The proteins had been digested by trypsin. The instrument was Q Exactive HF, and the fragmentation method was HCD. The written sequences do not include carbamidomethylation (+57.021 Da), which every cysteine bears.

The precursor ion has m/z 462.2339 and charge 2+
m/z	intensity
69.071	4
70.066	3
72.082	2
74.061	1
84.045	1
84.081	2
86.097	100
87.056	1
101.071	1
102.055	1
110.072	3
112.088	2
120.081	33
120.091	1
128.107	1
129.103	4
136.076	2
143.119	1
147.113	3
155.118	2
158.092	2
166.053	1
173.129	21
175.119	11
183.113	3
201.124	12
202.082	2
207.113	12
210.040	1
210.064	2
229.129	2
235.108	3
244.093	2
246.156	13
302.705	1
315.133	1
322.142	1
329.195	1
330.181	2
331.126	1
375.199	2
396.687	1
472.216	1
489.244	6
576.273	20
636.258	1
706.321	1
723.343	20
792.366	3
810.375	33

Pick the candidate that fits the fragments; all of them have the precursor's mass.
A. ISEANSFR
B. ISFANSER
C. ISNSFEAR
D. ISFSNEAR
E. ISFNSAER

D = ISFSNEAR. The matched b and y ions number 4 for A, 5 for B, 6 for C, 8 for D and 6 for E.

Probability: 0.99
Identified fragments:
- immonium L/I, 86.10
- immonium F, 120.08
- y_7, 810.38
- a_2, 173.13
- y_5, 576.27
- y_6, 723.34
- y_2, 246.16
- b_2, 201.12
- internal-SF-CO, 207.11
- y_1, 175.12
- y_4, 489.24
- internal-SF, 235.11
- y_7-H2O, 792.37
- b_2-H2O, 183.11
- y_3, 375.20
- y_2-NH3, 229.13
- internal-NE, 244.09
- internal-SN, 202.08
- immonium R-NH3, 112.09
- y_1-NH3, 158.09
- b_3-H2O, 330.18
- immonium N, 87.06
- y_4-NH3, 472.22
- immonium E, 102.06
- immonium E-H2O, 84.05
- y_7-H2O++, 396.69
- internal-NEA, 315.13
- y_6-NH3, 706.32
- internal-SNE, 331.13
- internal-SFS, 322.14